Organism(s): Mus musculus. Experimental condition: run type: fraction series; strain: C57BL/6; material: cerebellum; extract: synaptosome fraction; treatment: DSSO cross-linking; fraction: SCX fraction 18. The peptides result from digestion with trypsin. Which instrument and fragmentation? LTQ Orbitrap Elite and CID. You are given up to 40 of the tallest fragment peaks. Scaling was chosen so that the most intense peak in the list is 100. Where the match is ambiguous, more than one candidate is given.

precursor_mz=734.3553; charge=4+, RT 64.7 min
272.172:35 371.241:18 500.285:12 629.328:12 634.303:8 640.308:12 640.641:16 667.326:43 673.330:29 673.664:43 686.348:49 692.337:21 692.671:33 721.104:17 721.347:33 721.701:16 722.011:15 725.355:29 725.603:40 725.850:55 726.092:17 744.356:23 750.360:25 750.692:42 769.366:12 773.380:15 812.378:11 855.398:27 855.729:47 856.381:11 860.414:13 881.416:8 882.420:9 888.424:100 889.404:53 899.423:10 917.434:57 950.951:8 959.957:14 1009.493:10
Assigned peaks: -
Candidate sequences: not identified
Precursor neutral mass: 2933.392 Da